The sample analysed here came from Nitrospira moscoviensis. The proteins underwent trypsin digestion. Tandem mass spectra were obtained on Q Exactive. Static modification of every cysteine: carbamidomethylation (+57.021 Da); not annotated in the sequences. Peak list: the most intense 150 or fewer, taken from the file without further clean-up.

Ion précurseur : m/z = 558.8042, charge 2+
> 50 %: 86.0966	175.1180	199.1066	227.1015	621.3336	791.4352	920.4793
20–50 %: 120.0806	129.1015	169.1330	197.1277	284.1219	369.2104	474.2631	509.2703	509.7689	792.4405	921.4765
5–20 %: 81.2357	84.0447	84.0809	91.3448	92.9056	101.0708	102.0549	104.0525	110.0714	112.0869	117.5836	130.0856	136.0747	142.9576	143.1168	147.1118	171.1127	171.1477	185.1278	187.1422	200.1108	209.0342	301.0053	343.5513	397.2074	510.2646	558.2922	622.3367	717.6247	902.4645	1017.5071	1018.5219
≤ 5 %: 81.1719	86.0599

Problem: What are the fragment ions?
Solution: 175.1180 -> y1 | 474.2631 -> y4 | 621.3336 -> y5 | 791.4352 -> y7 | 920.4793 -> y8 | 509.2703 -> y9(2+) | 197.1277 -> b2 | 902.4645 -> y8-H2O | 169.1330 -> a2 | 143.1168 -> internal GL-CO | 171.1127 -> internal GL | 185.1278 -> internal AL | 199.1066 -> internal PE-CO | 227.1015 -> internal PE | 284.1219 -> internal PEG | 397.2074 -> internal PEGL | 84.0447 -> Imm-E-H2O | 86.0966 -> Imm-L/I | 102.0549 -> Imm-E | 112.0869 -> Imm-R-NH3 | 120.0806 -> Imm-F | 200.1108 -> internal PE-CO iso1 | 509.7689 -> y9(2+) iso1 | 622.3367 -> y5 iso1 | 792.4405 -> y7 iso1 | 921.4765 -> y8 iso1

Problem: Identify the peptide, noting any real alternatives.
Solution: VPEGLFALDR
Estimated confidence: confident